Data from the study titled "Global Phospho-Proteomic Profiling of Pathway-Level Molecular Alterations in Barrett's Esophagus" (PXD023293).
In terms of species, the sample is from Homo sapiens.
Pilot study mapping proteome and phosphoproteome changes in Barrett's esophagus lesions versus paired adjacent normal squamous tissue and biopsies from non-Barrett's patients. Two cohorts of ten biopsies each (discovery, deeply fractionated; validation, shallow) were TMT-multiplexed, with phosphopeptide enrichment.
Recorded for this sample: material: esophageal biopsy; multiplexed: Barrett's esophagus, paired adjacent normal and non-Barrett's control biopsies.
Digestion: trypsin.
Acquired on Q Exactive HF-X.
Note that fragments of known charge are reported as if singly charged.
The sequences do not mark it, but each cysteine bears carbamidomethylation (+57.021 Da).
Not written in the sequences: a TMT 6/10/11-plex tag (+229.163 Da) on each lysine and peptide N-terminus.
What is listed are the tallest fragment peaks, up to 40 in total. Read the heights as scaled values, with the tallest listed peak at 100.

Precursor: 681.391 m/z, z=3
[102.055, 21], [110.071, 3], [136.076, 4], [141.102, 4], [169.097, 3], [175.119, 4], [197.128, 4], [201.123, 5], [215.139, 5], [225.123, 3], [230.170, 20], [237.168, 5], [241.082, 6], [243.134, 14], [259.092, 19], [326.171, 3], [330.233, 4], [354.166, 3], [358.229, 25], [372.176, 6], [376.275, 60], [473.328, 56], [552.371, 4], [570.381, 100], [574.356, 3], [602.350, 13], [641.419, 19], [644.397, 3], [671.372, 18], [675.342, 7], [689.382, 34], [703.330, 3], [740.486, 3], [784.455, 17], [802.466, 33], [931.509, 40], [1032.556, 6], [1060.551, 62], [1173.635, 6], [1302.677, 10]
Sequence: QPFSIEEIEVAPPK 99%
Molecular formula: C89[13C]8H154N18[15N]2O27; Theoretical neutral mass: 2041.1501 Da; Share of listed intensity explained: 96%; Bond coverage: 12 of 13
Matched peaks: 376.275 y1 | 473.328 y2 | 237.168 y2(2+) | 570.381 y3 | 641.419 y4 | 740.486 y5 | 358.229 b1 | 602.350 b3 | 689.382 b4 | 802.466 b5 | 931.509 b6 | 1060.551 b7 | 1173.635 b8 | 1302.677 b9 | 552.371 y3-H2O | 671.372 b4-H2O | 784.455 b5-H2O | 330.233 a1 | 574.356 a3 | 1032.556 a7 | 141.102 int. AP-CO | 169.097 int. AP | 201.123 int. SI | 215.139 int. IE-CO | 225.123 int. IE-H2O | 241.082 int. EE-H2O | 243.134 int. IE | 259.092 int. EE | 354.166 int. IEE-H2O | 372.176 int. IEE | 703.330 int. PFSIEE | 102.055 Imm-E | 230.170 tag ion